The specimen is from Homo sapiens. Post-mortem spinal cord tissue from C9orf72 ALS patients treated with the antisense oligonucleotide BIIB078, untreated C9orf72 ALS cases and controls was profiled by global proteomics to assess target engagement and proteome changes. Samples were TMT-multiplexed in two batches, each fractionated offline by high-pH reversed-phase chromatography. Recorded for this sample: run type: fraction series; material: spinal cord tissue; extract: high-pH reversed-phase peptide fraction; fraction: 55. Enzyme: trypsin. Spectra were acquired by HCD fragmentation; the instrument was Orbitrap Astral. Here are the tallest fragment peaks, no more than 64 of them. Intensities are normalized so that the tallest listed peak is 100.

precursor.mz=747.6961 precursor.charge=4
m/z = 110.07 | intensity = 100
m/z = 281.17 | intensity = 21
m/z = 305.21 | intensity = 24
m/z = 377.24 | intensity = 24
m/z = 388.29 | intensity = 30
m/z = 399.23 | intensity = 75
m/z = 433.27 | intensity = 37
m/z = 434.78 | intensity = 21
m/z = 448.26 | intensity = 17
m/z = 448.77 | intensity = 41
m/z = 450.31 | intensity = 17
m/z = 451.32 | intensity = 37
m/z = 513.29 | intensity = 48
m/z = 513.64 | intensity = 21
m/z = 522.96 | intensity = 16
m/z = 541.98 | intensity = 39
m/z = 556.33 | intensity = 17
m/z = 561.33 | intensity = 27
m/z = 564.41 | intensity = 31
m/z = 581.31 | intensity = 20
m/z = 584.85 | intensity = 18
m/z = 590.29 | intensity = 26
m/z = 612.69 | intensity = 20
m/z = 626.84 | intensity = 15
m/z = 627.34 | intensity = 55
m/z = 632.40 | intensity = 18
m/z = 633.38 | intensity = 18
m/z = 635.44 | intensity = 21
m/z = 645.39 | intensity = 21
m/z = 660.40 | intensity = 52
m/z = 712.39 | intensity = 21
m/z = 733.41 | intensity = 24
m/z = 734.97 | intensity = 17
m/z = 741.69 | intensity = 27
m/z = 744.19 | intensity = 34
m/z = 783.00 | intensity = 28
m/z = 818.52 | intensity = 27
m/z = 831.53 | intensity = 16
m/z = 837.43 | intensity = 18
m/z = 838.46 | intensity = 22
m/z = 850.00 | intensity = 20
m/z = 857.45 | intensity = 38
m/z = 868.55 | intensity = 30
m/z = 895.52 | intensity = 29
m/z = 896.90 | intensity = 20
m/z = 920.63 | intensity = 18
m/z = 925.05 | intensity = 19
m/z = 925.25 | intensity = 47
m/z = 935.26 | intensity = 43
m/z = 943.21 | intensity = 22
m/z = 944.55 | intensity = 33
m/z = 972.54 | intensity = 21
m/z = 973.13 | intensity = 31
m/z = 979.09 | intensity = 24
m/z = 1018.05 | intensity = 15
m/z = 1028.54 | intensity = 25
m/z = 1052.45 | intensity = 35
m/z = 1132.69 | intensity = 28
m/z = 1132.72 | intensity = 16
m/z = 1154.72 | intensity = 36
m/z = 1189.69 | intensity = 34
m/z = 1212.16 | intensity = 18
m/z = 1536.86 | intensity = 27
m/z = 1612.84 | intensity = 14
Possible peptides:
* [+304.2071]-QQVHVELDVAK[+304.2071]PDLTAALK[+304.2071] - 0.99
Mods: a TMTpro tag on the N-terminus, a TMTpro tag on K11 and a TMTpro tag on K19
Formula: C116[13C]21H230N28[15N]6O38
Calculated mass: 2986.7637 Da
Precursor mass error: -2.8 ppm
Bond coverage: 13 of 18
Protein match: Glial fibrillary acidic protein (GFAP, P14136)
Residues: 218-236
Species: Homo sapiens
Assigned peaks: 110.07 = imm H, 399.23 = b4^2, 627.34 = b8^2, 660.40 = b3, 513.29 = b6^2, 448.77 = b5^2, 433.27 = b1, 451.32 = y1, 564.41 = y2, 783.00 = y9^2, 1132.69 = y8, 561.33 = b2, 818.52 = y10^2, 305.21 = cleaved tag, 635.44 = y3, 712.39 = b10^2, 632.40 = a3